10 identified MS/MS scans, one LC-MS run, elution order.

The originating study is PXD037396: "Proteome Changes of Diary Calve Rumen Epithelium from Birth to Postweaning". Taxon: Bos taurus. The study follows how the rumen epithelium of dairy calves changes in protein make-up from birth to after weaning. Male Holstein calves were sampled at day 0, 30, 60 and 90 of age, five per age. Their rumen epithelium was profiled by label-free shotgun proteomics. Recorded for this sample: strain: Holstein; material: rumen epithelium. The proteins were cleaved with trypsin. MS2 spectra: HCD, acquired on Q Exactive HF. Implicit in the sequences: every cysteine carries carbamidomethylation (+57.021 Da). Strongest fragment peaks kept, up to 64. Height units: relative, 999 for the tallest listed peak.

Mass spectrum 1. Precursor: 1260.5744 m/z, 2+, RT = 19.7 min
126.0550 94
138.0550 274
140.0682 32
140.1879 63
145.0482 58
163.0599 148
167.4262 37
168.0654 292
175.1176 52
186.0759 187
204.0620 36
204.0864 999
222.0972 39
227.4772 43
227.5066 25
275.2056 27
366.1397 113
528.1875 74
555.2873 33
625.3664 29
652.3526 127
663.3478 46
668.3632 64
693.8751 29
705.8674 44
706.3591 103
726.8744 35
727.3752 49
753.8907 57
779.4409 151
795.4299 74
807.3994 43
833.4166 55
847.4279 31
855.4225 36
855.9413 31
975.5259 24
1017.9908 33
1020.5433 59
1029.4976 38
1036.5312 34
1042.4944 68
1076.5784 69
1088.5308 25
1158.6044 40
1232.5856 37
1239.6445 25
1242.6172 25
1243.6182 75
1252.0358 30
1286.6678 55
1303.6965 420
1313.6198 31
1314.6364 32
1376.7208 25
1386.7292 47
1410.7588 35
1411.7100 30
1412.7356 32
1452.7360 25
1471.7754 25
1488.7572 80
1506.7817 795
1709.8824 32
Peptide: N(HexNAc2Hex5)ITAQICIDKK
Reliability: very likely
Other possibilities: none found
Share of listed intensity explained: 61%
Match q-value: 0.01
Explained peaks:
HexNAc fragment oxonium 138.0550
HexNAc-2H2O oxonium 168.0654
HexNAc-H2O oxonium 186.0759
HexNAc oxonium 204.0864
y2 275.2056
HexHexNAc oxonium 366.1397
Hex2HexNAc oxonium 528.1875
Y0++ 652.3526
y5 663.3478
Y1++ 753.8907
Y2++ 855.4225
y8 975.5259
b9 1029.4976
y9 1076.5784
Y0 1303.6965
Y1 1506.7817

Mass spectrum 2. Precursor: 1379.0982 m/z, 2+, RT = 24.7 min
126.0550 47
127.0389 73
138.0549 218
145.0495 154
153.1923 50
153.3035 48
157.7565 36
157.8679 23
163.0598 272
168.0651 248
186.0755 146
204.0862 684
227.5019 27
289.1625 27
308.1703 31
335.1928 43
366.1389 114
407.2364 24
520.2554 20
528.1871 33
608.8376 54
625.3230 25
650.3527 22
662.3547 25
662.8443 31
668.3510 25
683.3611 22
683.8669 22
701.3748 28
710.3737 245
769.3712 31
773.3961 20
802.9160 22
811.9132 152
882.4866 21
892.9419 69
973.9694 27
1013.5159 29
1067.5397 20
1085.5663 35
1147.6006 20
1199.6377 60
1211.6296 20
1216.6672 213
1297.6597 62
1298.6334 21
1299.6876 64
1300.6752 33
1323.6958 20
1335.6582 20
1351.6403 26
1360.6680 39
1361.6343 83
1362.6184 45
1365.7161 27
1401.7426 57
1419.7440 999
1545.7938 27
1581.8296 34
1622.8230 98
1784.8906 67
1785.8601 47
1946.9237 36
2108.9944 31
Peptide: LGHVN(HexNAc2Hex7)FTISTK
Reliability: very likely
Other possibilities: none found
Share of listed intensity explained: 67%
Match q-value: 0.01
Explained peaks:
HexNAc fragment oxonium 138.0549
HexNAc-2H2O oxonium 168.0651
HexNAc-H2O oxonium 186.0755
HexNAc oxonium 204.0862
b3 308.1703
y3 335.1928
HexHexNAc oxonium 366.1389
b4 407.2364
Hex2HexNAc oxonium 528.1871
Y0++ 608.8376
b6-H2O 650.3527
b6 668.3510
Y1++ 710.3737
Y2++ 811.9132
b8 882.4866
Y3++ 892.9419
Y4++ 973.9694
y10-H2O 1085.5663
Y0 1216.6672
Y1 1419.7440
Y2 1622.8230
Y3 1784.8906
Y4 1946.9237
Y5 2108.9944

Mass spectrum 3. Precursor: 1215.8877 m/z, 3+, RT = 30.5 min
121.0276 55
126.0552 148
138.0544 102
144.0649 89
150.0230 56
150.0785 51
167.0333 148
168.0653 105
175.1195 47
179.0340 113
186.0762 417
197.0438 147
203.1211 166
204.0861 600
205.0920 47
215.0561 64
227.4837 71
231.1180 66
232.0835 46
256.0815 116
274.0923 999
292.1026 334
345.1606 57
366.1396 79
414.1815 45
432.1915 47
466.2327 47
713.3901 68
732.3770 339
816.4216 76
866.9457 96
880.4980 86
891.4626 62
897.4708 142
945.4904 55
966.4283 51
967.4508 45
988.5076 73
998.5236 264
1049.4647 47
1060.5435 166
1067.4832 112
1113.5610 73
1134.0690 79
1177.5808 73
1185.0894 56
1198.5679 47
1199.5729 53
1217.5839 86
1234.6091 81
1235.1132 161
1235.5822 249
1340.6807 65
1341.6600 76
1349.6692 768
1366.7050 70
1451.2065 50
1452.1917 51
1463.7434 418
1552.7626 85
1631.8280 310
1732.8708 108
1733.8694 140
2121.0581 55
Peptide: MVNSFGSSGVTPAPPGVDTPSPSRPEK with O-linked sugar of composition HexNAc1Hex1NeuAc2 (+947.323 Da); the site is not settled
Reliability: very likely
Other possibilities: none found
Explained peaks:
HexNAc fragment oxonium 138.0544
HexNAc fragment oxonium 144.0649
HexNAc-2H2O oxonium 168.0653
HexNAc-H2O oxonium 186.0762
a2 203.1211
HexNAc oxonium 204.0861
HexNAc oxonium 13C 205.0920
b2 231.1180
NeuAc-H2O oxonium 274.0923
NeuAc oxonium 292.1026
b3 345.1606
HexHexNAc oxonium 366.1396
b4-H2O 414.1815
b4 432.1915
internal PPGVD 466.2327
y6 713.3901
y14++ 732.3770
y16++ 816.4216
y17++ 866.9457
y8 897.4708
b10 966.4283
y20++ 988.5076
y9 998.5236
b11-H2O 1049.4647
y22++ 1060.5435
b11 1067.4832
y10 1113.5610
y23++ 1134.0690
y24++ 1177.5808
b13-H2O 1217.5839
y25++ 1234.6091
y25++ 13C 1235.1132
b13 1235.5822
y13-NH3 1349.6692
y13 1366.7050
Y1++ 1451.2065
y14 1463.7434
y16 1631.8280
y17 1732.8708
y17 13C 1733.8694

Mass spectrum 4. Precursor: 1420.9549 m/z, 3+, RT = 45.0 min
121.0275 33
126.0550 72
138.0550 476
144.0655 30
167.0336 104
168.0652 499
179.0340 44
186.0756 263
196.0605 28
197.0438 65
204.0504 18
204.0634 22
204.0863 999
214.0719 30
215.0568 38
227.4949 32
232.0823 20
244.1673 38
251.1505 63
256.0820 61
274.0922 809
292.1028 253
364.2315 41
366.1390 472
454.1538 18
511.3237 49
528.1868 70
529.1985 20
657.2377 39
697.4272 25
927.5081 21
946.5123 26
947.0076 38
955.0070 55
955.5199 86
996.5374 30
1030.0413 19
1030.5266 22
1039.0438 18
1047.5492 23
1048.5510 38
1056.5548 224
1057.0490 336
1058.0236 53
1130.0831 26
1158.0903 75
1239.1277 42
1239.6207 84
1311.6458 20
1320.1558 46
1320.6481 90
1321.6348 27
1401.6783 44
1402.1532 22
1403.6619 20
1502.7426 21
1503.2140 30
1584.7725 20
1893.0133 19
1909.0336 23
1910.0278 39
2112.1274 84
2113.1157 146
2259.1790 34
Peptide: LHINYNNLTESVGPLPK carrying about 2352 Da of N-glycan of unsettled composition
Reliability: very likely
Other possibilities: none found
Explained peaks:
HexNAc fragment oxonium 138.0550
HexNAc fragment oxonium 144.0655
HexNAc-2H2O oxonium 168.0652
HexNAc-H2O oxonium 186.0756
HexNAc oxonium 204.0863
y2 244.1673
b2 251.1505
NeuAc-H2O oxonium 274.0922
NeuAc oxonium 292.1028
b3 364.2315
HexHexNAc oxonium 366.1390
y5 511.3237
Hex2HexNAc oxonium 528.1868
HexHexNAcNeuAc oxonium 657.2377
y7 697.4272
y9 927.5081
Y0++ 955.0070
Y1++ 1056.5548
Y1++ 13C 1057.0490
Y2++ 1158.0903
Y3++ 1239.1277
Y3++ 13C 1239.6207
Y4++ 1320.1558
Y4++ 13C 1320.6481
Y0 1909.0336
Y0 13C 1910.0278
Y1 2112.1274
Y1 13C 2113.1157

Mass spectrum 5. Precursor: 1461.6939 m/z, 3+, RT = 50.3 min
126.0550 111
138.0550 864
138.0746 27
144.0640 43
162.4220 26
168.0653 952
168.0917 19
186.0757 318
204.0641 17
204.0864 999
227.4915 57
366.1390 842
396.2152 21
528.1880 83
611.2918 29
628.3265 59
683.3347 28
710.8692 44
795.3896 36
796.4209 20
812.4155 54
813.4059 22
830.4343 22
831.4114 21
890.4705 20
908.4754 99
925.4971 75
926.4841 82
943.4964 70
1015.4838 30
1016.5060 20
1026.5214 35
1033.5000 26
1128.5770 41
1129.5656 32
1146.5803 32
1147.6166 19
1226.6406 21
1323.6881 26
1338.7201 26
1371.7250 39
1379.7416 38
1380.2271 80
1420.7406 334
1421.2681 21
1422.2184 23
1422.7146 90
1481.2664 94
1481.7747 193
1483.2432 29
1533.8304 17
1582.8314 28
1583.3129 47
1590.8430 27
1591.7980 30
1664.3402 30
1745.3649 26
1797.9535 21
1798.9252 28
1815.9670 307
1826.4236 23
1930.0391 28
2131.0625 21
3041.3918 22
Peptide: IADTN(HexNAc4Hex5)ITTIPQGLPPSLTELHLDGNK via the M+2 peak
Reliability: very likely
Other possibilities: none found
Share of listed intensity explained: 85%
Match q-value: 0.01
Explained peaks:
HexNAc fragment oxonium 138.0550
HexNAc fragment oxonium 144.0640
HexNAc-2H2O oxonium 168.0653
HexNAc-H2O oxonium 186.0757
HexNAc oxonium 204.0864
HexHexNAc oxonium 366.1390
Hex2HexNAc oxonium 528.1880
b6-NH3 611.2918
b6 628.3265
y6 683.3347
y13++ 710.8692
y7 796.4209
b8-H2O 812.4155
b8-NH3 813.4059
b8 830.4343
y17++ 908.4754
b9-H2O 925.4971
b9-NH3 926.4841
b9 943.4964
y9 1026.5214
y11 1226.6406
y12 1323.6881
b13 1338.7201
Y0++ 1379.7416
y13 1420.7406
Y1++ 1481.2664
Y1++ 13C 1481.7747
y14 1533.8304
Y2++ 1582.8314
y15 1590.8430
y17-H2O 1797.9535
y17-NH3 1798.9252
y17 1815.9670

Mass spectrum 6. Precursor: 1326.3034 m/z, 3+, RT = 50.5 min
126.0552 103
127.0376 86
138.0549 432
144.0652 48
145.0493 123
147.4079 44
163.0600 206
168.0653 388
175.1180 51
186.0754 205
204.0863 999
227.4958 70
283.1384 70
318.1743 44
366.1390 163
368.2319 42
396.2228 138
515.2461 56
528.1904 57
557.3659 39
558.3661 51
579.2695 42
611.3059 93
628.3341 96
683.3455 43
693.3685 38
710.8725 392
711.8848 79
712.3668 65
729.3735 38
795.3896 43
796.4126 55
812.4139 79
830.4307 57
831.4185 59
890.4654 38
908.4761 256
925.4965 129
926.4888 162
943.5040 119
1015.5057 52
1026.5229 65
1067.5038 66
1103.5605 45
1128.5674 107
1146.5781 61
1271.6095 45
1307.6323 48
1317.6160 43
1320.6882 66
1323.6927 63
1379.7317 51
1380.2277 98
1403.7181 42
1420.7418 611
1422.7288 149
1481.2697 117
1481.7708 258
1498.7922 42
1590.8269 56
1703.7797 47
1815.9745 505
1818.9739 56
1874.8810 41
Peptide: IADTN(HexNAc2Hex5)ITTIPQGLPPSLTELHLDGNK via the M+2 peak
Reliability: very likely
Other possibilities: none found
Share of listed intensity explained: 74%
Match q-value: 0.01
Explained peaks:
HexNAc fragment oxonium 138.0549
HexNAc fragment oxonium 144.0652
HexNAc-2H2O oxonium 168.0653
HexNAc-H2O oxonium 186.0754
HexNAc oxonium 204.0863
internal PQG 283.1384
y3 318.1743
HexHexNAc oxonium 366.1390
internal IPQG 396.2228
b5 515.2461
Hex2HexNAc oxonium 528.1904
b6-NH3 611.3059
b6 628.3341
y6 683.3455
y13++ 710.8725
b7 729.3735
b8-H2O 812.4139
b8 830.4307
y17++ 908.4761
b9-H2O 925.4965
b9-NH3 926.4888
b9 943.5040
y9 1026.5229
y12 1323.6927
Y0++ 1379.7317
Y0++ 13C 1380.2277
y13-NH3 1403.7181
y13 1420.7418
Y1++ 1481.2697
Y1++ 13C 1481.7708
y15 1590.8269
y17 1815.9745

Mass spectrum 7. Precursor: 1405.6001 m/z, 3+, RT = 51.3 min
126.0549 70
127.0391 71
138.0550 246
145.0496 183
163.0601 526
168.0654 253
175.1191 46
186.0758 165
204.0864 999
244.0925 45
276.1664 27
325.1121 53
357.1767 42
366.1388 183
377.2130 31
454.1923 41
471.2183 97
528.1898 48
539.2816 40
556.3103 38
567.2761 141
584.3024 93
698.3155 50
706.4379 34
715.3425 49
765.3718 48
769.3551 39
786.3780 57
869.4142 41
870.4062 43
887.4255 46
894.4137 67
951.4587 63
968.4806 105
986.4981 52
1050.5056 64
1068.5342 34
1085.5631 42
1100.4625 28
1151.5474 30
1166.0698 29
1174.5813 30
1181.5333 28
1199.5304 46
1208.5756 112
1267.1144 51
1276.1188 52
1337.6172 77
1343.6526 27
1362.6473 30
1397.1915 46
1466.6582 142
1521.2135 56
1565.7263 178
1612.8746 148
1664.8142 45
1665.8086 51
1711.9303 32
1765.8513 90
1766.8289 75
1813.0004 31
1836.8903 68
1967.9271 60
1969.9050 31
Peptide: QDINIMATVVEEGTGVEAN(HexNAc2Hex9)TTR via the M+2 peak
Reliability: very likely
Other possibilities: none found
Share of listed intensity explained: 54%
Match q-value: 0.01
Explained peaks:
HexNAc fragment oxonium 138.0550
HexNAc-2H2O oxonium 168.0654
y1 175.1191
HexNAc-H2O oxonium 186.0758
HexNAc oxonium 204.0864
b2 244.0925
y2 276.1664
b3 357.1767
HexHexNAc oxonium 366.1388
y3 377.2130
b4-NH3 454.1923
b4 471.2183
Hex2HexNAc oxonium 528.1898
a5 556.3103
b5-NH3 567.2761
b5 584.3024
b6-NH3 698.3155
b6 715.3425
b7-NH3 769.3551
b7 786.3780
b8-H2O 869.4142
b8-NH3 870.4062
b8 887.4255
b9-H2O 968.4806
b9 986.4981
b10-NH3 1068.5342
b10 1085.5631
Y0++ 1174.5813
Y1++ 1276.1188
b12 1343.6526
y13 1362.6473

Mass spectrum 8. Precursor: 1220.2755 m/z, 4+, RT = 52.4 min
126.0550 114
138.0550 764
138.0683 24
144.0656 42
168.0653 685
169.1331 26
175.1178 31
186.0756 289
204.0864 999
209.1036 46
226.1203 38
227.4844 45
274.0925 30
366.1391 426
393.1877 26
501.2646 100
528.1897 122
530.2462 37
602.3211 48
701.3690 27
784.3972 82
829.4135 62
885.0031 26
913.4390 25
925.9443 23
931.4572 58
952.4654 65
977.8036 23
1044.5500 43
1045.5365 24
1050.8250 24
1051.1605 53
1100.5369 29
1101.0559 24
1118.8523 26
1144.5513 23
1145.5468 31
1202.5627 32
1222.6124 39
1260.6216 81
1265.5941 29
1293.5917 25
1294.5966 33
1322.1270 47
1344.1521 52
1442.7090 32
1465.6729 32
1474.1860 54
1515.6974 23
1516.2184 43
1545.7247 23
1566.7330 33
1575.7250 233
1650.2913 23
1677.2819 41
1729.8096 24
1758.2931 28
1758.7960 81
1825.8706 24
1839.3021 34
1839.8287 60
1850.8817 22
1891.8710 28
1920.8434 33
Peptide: HAELSFVFLTDGVTGN(HexNAc4Hex6Fuc1)DSLDEAVHSMR
Reliability: very likely
Other possibilities: none found
Share of listed intensity explained: 77%
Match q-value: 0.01
Explained peaks:
HexNAc fragment oxonium 138.0550
HexNAc fragment oxonium 144.0656
HexNAc-2H2O oxonium 168.0653
y1 175.1178
HexNAc-H2O oxonium 186.0756
HexNAc oxonium 204.0864
b2 209.1036
b4++ 226.1203
HexHexNAc oxonium 366.1391
y3 393.1877
Hex2HexNAc oxonium 528.1897
y4 530.2462
b7 784.3972
y7 829.4135
b8-H2O 913.4390
b8 931.4572
b9 1044.5500
Y1+++ 1050.8250
Y1+++ 13C 1051.1605
y10 1144.5513
y10 13C 1145.5468
b11 1260.6216
Y0++ 1474.1860
Y1++ 1575.7250
Y2++ 1677.2819
Y3++ 1758.2931
Y3++ 13C 1758.7960
Y4++ 1839.3021

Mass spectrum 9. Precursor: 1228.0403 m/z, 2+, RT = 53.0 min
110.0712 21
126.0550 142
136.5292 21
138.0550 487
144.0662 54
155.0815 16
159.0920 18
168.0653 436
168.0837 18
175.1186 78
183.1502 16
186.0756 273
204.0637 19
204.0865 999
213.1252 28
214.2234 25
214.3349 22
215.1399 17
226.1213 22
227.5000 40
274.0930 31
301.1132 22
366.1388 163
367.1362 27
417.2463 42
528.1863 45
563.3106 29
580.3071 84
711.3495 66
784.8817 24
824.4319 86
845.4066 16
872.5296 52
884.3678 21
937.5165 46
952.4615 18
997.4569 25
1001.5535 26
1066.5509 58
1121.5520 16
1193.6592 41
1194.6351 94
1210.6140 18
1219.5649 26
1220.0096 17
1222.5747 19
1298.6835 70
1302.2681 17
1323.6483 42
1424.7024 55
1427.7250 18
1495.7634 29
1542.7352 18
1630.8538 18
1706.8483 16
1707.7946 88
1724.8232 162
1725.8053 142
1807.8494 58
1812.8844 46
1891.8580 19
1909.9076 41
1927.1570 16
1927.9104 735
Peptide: DN(HexNAc2Hex2)ATEQEILMYLER
Reliability: very likely
Other possibilities: none found
Share of listed intensity explained: 75%
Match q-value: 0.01
Explained peaks:
HexNAc fragment oxonium 138.0550
HexNAc fragment oxonium 144.0662
HexNAc-2H2O oxonium 168.0653
y1 175.1186
HexNAc-H2O oxonium 186.0756
HexNAc oxonium 204.0865
b3 301.1132
HexHexNAc oxonium 366.1388
y3 417.2463
Hex2HexNAc oxonium 528.1863
y4 580.3071
y5 711.3495
y6 824.4319
b8-NH3 884.3678
y7 937.5165
b9-NH3 997.4569
y8 1066.5509
y9 1194.6351
y10 1323.6483
y11 1424.7024
y12 1495.7634
Y0 1724.8232
Y1 1927.9104

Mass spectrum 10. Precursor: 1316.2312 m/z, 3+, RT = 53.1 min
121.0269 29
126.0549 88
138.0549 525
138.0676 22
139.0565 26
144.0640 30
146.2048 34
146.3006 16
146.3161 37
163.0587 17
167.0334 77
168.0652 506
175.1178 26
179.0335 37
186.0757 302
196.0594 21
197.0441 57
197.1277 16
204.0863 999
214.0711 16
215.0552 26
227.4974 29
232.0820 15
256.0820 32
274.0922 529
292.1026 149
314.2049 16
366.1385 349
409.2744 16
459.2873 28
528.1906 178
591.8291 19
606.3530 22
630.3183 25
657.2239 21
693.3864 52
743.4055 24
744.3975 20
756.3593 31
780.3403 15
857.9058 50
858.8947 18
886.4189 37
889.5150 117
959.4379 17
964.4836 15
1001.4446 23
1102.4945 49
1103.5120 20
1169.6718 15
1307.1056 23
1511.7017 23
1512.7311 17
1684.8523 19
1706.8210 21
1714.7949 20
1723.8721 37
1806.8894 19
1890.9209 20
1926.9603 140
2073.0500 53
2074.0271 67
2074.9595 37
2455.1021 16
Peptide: VLPVN(HexNAc4Hex6Fuc1NeuAc1)VTDYCQLFR via the M+1 peak
Reliability: very likely
Other possibilities: none found
Share of listed intensity explained: 75%
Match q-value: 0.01
Explained peaks:
HexNAc fragment oxonium 138.0549
HexNAc fragment oxonium 13C 139.0565
HexNAc fragment oxonium 144.0640
HexNAc-2H2O oxonium 168.0652
y1 175.1178
HexNAc-H2O oxonium 186.0757
internal PV 197.1277
HexNAc oxonium 204.0863
NeuAc-H2O oxonium 274.0922
NeuAc oxonium 292.1026
HexHexNAc oxonium 366.1385
b4 409.2744
Hex2HexNAc oxonium 528.1906
HexHexNAcNeuAc oxonium 657.2239
y12++ 756.3593
y6 886.4189
y7 1001.4446
y8 1102.4945
y12 1511.7017
Y0 1723.8721
Y1 1926.9603